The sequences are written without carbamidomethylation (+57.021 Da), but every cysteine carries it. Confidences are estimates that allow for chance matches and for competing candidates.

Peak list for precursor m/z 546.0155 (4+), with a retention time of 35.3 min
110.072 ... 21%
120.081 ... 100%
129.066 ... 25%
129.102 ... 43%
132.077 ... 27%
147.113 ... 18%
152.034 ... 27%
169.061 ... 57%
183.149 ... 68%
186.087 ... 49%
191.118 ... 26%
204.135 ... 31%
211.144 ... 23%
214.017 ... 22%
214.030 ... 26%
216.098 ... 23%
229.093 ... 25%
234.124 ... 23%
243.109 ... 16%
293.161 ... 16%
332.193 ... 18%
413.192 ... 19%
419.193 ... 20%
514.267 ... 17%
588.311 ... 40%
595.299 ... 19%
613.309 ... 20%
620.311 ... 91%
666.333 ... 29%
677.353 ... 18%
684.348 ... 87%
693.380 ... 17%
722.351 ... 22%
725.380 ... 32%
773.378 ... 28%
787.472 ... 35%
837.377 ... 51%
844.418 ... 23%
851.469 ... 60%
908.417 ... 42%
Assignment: FQHSLAITNNFAN[Deamidated]GDKQM[Oxidation]K
Est. probability: 90%
Mods: deamidation on N13 and oxidation on M18
Formula: C94H145N27O31S
Calculated mass: 2180.0321 Da
Mass error: +0.4 ppm
Bonds covered: 7 of 18
From protein: Dedicator of cytokinesis protein 10 (DOCK10, Q96BY6)
Position in protein: 1628-1646
Precursor neutral mass: 2180.033 Da
Stretches of unproven order: F1-H3, S4-L5, I7-F11, G14-M18
Identified fragments: 110.072 [Imm-H], 120.081 [Imm-F], 129.102 [y1-H2O], 147.113 [y1], 413.192 [b3], 419.193 [y7 2+], 595.299 [b5-H2O], 613.309 [b5], 666.333 [b6-H2O], 684.348 [b6], 722.351 [y6], 773.378 [y7-CH4SO], 837.377 [y7], 844.418 [y8-CH4SO], 908.417 [y8]

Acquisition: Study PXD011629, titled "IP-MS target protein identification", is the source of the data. The sample: material: SDS-PAGE gel band of immunoprecipitate; treatment: immunoprecipitation with monoclonal antibody; extract: antibody pull-down, in-gel digest. The digest was prepared with trypsin. These are HCD spectra.